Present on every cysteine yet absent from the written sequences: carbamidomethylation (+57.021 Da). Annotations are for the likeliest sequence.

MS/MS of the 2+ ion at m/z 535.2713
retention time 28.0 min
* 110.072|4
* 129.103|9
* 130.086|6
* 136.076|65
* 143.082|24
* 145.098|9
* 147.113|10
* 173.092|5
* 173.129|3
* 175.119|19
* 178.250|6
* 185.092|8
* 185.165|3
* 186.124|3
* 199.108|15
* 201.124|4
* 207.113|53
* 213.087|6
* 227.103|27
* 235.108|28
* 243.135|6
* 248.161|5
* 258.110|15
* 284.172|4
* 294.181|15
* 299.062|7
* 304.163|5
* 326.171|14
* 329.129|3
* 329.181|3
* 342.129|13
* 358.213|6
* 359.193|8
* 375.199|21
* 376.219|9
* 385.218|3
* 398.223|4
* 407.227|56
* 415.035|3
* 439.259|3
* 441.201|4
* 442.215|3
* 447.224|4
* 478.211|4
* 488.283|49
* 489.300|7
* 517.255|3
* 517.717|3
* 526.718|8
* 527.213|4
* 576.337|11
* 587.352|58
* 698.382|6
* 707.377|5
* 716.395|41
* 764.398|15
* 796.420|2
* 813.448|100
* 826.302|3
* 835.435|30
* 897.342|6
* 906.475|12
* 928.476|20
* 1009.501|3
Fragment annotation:
147.11,y1
248.16,y2
376.22,y3
489.30,y4
576.34,y5
707.38,y6
764.40,y7
835.44,y8
906.48,y9
235.11,b2
129.10,y1-H2O
130.09,y1-NH3
358.21,y3-H2O
359.19,y3-NH3
207.11,a2
329.18,int. SIQ
136.08,imm(Y)
Call: YAAGMSIQTK
Confidence in the match: high
Alternatives: none
Chemical formula: C46H76N12O15S | Theoretical neutral mass: 1068.5274 Da | Precursor error: +0.6 ppm | Intensity explained: 31% | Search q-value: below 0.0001

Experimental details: The sample comes from Moorella thermoacetica ATCC 39073. Proteins extracted with 1% SDS and 8 M urea, sonicated, trypsin digested, C18 spin column cleanup; EASY-nano-LC 1200 coupled to Orbitrap Fusion Lumos, DDA, label-free. The sample: strain: ATCC 39073. Proteins were digested with trypsin. How were the spectra acquired? On Orbitrap Fusion Lumos, using HCD.